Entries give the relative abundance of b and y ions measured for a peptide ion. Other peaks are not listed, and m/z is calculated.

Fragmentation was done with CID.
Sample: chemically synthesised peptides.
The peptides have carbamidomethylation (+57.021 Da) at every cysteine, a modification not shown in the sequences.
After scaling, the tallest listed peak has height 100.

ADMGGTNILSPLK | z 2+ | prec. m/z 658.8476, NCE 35
260.197 [2] y2 / 318.112 [3] b3 / 357.250 [35] y3 / 375.133 [3] b4 / 432.155 [3] b5 / 444.282 [100] y4 / 500.295 [6] y10²⁺ / 533.202 [3] b6 /
557.366 [27] y5 / 565.816 [53] y11²⁺ / 623.329 [5] y12²⁺ / 647.245 [3] b7 / 670.450 [8] y6 / 760.329 [12] b8 / 784.493 [13] y7 / 873.413 [55] b9 /
885.540 [12] y8 / 942.562 [26] y9 / 960.445 [22] b10 / 999.583 [30] y10 / 1057.498 [2] b11 / 1130.624 [5] y11 / 1170.582 [9] b12

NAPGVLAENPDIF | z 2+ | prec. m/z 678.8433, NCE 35
279.170 [7] y2 / 394.197 [7] y3 / 439.230 [58] b5 / 491.250 [60] y4 / 552.314 [60] b6 / 605.293 [100] y5 / 623.351 [40] b7 / 734.336 [26] y6 /
752.394 [91] b8 / 805.373 [56] y7 / 866.437 [72] b9 / 918.457 [84] y8 / 1078.516 [84] b11 / 1171.599 [2] y11 / 1191.600 [86] b12

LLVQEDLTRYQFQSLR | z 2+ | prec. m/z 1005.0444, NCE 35
375.235 [3] y3 / 503.294 [3] y4 / 534.806 [1] b9²⁺ / 549.296 [2] y8²⁺ / 583.345 [2] b5 / 599.820 [3] y9²⁺ / 616.338 [3] b10²⁺ / 650.362 [11] y5 /
656.362 [100] y10²⁺ / 680.367 [3] b11²⁺ / 698.372 [5] b6 / 713.875 [34] y11²⁺ / 753.901 [2] b12²⁺ / 778.421 [19] y6 / 811.456 [2] b7 / 842.426 [5] y13²⁺ /
861.446 [67] b14²⁺ / 891.960 [11] y14²⁺ / 912.504 [2] b8 / 941.484 [40] y7 / 948.502 [7] y15²⁺ / 1068.605 [16] b9 / 1097.585 [2] y8 / 1198.633 [2] y9 /
1231.668 [6] b10 / 1311.717 [7] y10 / 1359.727 [14] b11 / 1426.744 [1] y11 / 1506.795 [9] b12 / 1634.854 [9] b13 / 1721.886 [4] b14 / 1834.970 [15] b15

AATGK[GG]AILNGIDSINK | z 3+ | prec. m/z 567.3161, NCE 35
244.129 [9] b3 / 261.156 [12] y2 / 272.148 [2] b5²⁺ / 288.653 [5] y5²⁺ / 301.151 [1] b4 / 345.195 [4] y6²⁺ / 364.208 [6] b7²⁺ / 374.240 [10] y3 /
420.751 [13] b8²⁺ / 430.727 [65] y8²⁺ / 461.272 [23] y4 / 477.772 [28] b9²⁺ / 487.269 [51] y9²⁺ / 506.283 [11] b10²⁺ / 543.289 [26] b5 / 576.299 [100] y5 /
579.330 [6] y11²⁺ / 614.326 [10] b6 / 620.338 [8] b12²⁺ / 663.854 [10] b13²⁺ / 689.383 [33] y6 / 700.399 [10] y12²⁺ / 720.396 [16] b14²⁺ / 727.410 [27] b7 /
728.910 [72] y13²⁺ / 746.404 [68] y7 / 777.418 [10] b15²⁺ / 779.433 [95] y14²⁺ / 814.952 [3] y15²⁺ / 840.494 [19] b8 / 860.447 [60] y8 / 954.537 [2] b9 /
973.531 [8] y9 / 1011.558 [2] b10

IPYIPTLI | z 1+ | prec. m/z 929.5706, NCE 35
374.207 [8] b3 / 443.286 [30] y4 / 487.292 [14] b4 / 556.370 [21] y5 / 584.344 [79] b5 / 685.392 [13] b6 / 798.476 [100] b7 / 816.487 [31] y7

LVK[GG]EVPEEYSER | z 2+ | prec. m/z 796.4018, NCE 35
391.194 [3] y3 / 455.298 [14] b3 / 554.257 [7] y4 / 584.340 [8] b4 / 683.409 [43] b5 / 690.326 [65] y10²⁺ / 739.860 [9] y11²⁺ / 780.461 [1] b6 /
812.342 [2] y6 / 909.504 [100] b7 / 1008.463 [24] y8 / 1038.547 [3] b8 / 1137.506 [28] y9 / 1201.610 [3] b9 / 1379.644 [3] y10 / 1417.685 [1] b11

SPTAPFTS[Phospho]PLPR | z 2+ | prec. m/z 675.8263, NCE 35
272.172 [11] y2 / 286.140 [6] b3 / 357.177 [24] b4 / 375.681 [1] y6²⁺ / 385.256 [1] y3 / 449.215 [5] y7²⁺ / 454.230 [3] b5 / 482.309 [26] y4 /
497.742 [37] y8²⁺ / 533.260 [6] y9²⁺ / 583.784 [10] y10²⁺ / 601.298 [11] b6 / 632.310 [13] y11²⁺ / 649.307 [13] y5 / 702.346 [3] b7 / 750.355 [7] y6 /
869.344 [2] b8 / 897.423 [12] y7 / 966.397 [16] b9 / 994.476 [100] y8 / 1065.513 [9] y9 / 1079.481 [6] b10 / 1166.561 [5] y10 / 1176.534 [9] b11

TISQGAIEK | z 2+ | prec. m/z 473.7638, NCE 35
215.139 [28] b2 / 302.171 [2] b3 / 366.698 [4] y7²⁺ / 389.239 [2] y3 / 423.240 [2] y8²⁺ / 430.230 [2] b4 / 460.277 [3] y4 / 517.298 [6] y5 /
645.357 [4] y6 / 732.389 [100] y7 / 800.415 [1] b8